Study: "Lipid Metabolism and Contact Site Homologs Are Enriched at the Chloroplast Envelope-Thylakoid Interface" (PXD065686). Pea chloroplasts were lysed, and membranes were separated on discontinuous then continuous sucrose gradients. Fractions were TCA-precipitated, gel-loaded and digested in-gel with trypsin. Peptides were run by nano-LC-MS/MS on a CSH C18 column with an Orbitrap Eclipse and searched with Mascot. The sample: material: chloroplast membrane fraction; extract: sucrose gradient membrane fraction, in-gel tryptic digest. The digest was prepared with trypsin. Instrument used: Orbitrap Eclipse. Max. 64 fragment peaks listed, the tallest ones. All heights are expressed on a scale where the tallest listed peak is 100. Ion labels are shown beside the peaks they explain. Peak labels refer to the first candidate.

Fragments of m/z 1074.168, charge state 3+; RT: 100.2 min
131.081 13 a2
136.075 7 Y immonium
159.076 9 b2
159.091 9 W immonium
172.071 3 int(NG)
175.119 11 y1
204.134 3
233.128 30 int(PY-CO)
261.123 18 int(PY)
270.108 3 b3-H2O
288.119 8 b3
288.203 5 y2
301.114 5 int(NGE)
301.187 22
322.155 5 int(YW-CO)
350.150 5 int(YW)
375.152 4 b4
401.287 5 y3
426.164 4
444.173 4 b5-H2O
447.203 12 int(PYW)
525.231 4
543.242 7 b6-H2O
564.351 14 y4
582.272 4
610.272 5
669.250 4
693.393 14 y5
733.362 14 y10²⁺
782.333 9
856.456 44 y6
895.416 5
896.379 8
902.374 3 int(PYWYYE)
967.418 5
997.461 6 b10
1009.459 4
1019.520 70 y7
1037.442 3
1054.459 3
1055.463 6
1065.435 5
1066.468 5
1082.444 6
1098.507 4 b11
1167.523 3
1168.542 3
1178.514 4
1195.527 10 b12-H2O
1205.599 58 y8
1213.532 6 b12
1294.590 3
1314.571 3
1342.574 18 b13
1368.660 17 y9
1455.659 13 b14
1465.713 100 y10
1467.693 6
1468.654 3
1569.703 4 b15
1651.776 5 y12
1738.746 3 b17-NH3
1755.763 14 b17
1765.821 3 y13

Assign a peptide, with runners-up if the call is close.
SAESSVLDAHTDEINGEPYWYYEYLIR [high, 99%]

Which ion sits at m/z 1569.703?
The signal at m/z 1569.703 is annotated b15: the first 15 residues (SAESSVLDAHTDEIN), charge 1+.

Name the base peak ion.
m/z 1465.713, ion y10, the last 10 residues (PYWYYEYLIR), charge 1+.

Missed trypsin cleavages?
No missed cleavages.